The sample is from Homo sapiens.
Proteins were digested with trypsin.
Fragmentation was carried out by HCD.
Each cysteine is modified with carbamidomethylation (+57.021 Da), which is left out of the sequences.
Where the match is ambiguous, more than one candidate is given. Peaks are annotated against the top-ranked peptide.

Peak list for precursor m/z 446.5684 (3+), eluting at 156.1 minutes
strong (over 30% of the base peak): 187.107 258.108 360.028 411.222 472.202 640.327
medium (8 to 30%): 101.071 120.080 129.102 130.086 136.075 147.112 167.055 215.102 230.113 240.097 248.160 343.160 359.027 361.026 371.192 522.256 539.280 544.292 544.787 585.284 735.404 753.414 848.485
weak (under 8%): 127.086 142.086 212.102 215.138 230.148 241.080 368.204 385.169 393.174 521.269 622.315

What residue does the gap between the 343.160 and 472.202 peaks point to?
The residue mass of glutamate (E) is 129.043, which matches the gap of 129.042.

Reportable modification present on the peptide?
No, none to report.

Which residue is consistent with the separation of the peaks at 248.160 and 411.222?
The interval measures 163.062 and matches tyrosine (Y), residue mass 163.063.

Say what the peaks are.
Imm-Q = 101.071 | y1-H2O = 129.102 | y1-NH3 = 130.086 | Imm-Y = 136.075 | y1 = 147.112 | a2 = 187.107 | internal-TQ-H2O = 212.102 | b2 = 215.102 | internal-LT = 215.138 | internal-TQ = 230.113 | y2-H2O = 230.148 | internal-QE-H2O = 240.097 | y2 = 248.160 | internal-QE = 258.108 | b3 = 343.160 | y6-H2O(2+) = 368.204 | internal-QEL = 371.192 | internal-TQY = 393.174 | y3 = 411.222 | b4 = 472.202 | y4-H2O = 521.269 | y4-NH3 = 522.256 | y4 = 539.280 | b5 = 585.284 | y5-H2O = 622.315 | y5 = 640.327 | y6-H2O = 735.404 | y6 = 753.414 | y7-H2O = 848.485

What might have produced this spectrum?
DVQELLTQYTK (high)

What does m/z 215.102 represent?
The peak at m/z 215.102 is the ion b2, which here means the first 2 residues (DV), charge 1+.

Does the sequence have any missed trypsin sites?
It has none.

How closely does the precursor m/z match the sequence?
From the calculated m/z, 446.5698, an error of -3.0 ppm follows.